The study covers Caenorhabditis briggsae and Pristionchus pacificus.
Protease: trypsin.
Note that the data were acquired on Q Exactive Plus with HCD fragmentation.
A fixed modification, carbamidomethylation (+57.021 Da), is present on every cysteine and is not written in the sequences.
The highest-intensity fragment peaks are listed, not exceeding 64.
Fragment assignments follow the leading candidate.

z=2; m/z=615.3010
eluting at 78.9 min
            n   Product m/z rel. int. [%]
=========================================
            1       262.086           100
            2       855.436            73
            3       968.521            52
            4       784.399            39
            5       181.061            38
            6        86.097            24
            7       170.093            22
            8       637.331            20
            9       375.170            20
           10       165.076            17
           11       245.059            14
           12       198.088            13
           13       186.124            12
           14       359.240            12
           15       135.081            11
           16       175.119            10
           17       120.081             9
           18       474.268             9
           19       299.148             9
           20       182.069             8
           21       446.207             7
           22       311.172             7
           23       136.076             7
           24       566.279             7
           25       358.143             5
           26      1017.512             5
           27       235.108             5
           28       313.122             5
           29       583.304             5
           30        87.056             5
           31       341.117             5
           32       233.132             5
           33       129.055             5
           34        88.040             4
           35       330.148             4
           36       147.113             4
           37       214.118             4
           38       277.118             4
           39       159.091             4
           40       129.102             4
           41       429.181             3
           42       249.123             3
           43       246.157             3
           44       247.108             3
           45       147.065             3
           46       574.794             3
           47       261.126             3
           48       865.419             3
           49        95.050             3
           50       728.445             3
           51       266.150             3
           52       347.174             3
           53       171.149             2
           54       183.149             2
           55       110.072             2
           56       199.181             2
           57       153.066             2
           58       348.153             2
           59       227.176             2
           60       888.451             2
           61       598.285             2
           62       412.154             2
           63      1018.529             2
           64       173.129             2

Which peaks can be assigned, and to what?
86.10 immonium L/I, 87.06 a1, 88.04 immonium D, 120.08 immonium F, 136.08 immonium Y, 175.12 y1, 198.09 b2-CH4SO, 233.13 int(M[Oxidation]I-CO), 245.06 b2-NH3, 246.16 y2, 261.13 int(M[Oxidation]I), 262.09 b2, 311.17 b3-CH4SO, 347.17 a3, 358.14 b3-NH3, 359.24 y3, 375.17 b3, 429.18 b4-NH3, 446.21 b4, 474.27 y4, 583.30 precursor-CH4SO^2, 637.33 y5, 784.40 y6, 855.44 y7, 968.52 y8

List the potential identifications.
1. NM[Oxidation]IAFYDLAR [0.99]

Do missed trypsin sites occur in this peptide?
No, none.